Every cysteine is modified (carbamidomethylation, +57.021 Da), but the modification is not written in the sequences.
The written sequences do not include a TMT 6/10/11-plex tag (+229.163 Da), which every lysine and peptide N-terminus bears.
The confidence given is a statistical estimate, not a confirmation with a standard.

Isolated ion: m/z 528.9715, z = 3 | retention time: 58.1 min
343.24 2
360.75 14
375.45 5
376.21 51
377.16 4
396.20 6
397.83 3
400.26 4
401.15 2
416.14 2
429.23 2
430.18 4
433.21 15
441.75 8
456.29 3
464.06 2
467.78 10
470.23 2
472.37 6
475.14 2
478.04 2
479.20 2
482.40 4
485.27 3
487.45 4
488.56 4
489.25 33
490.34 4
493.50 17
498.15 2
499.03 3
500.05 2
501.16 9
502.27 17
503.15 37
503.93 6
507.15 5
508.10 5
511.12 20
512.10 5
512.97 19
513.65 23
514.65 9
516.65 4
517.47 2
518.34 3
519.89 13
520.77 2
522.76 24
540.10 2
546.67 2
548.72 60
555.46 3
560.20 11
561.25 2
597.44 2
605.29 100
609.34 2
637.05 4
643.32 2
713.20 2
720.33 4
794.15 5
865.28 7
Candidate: CPPPLACALK, 99%
PTMs: only the fixed ones; Theoretical neutral mass: 1583.8933 Da; Mass error: -0.4 ppm; Backbone bonds with an ion: 6 of 9; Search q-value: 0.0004; From protein: Proline-, glutamic acid- and leucine-rich protein 1 (Pelp1, Q9DBD5); Position in protein: 595-604; Species: Mus musculus; Neutral mass: 1583.893 Da; Residues whose order the peaks leave open: C1-P3, P4-L5
What each peak is:
m/z 376.21: y1
m/z 489.25: y2
m/z 560.20: y3
m/z 720.33: y4
m/z 360.75: y4²⁺
m/z 396.20: y5²⁺
m/z 501.16: y7²⁺
m/z 865.28: b6
m/z 433.21: b6²⁺
m/z 513.65: b7²⁺
m/z 548.72: b8²⁺
m/z 605.29: b9²⁺
m/z 377.16: y1 isotope
m/z 490.34: y2 isotope
m/z 561.25: y3 isotope

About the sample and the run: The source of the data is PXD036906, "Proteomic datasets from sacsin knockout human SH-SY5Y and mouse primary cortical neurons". Sample organism: Mus musculus. Digestion enzyme: trypsin. Peptide fragmentation: CID. Fragment masses are of low resolution, good to about 0.5 m/z.